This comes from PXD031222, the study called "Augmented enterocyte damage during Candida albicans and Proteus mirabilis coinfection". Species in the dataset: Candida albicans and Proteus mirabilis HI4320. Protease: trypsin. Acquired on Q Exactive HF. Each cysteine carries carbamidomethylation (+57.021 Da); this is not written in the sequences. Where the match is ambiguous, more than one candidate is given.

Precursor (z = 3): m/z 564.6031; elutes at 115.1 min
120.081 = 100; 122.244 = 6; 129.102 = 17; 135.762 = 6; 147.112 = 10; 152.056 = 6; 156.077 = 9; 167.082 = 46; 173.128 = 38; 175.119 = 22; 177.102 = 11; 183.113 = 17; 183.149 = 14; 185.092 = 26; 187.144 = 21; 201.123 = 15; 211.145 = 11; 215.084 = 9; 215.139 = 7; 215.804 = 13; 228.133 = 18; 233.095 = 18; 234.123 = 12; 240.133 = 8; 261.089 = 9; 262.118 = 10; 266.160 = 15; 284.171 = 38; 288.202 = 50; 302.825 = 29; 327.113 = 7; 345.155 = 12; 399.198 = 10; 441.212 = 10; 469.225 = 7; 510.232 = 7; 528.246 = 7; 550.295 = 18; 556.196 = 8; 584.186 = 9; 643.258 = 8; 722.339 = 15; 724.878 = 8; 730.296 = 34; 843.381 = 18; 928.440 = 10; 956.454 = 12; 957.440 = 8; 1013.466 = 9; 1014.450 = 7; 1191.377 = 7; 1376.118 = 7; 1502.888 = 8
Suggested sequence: EMLNFTLLSDEDHK
Match probability: 99%
Mods: none; Calculated mass: 1690.7872 Da; Error: +0.1 ppm; Cleavages seen: 9 of 13; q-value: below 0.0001; Protein: thioredoxin-dependent peroxiredoxin (bcp, B4EY80); Location: 85-98; Protein's organism: Proteus mirabilis; Neutral mass: 1690.787 Da
Annotation: y(1) (147.112) | y(2) (284.171) | y(3) (399.198) | y(4) (528.246) | y(5) (643.258) | y(6) (730.296) | y(7) (843.381) | y(8) (956.454) | b(2) (261.089) | y(1)-18 (129.102) | y(2)-18 (266.160) | y(4)-18 (510.232) | a(2) (233.095) | imm F (120.081)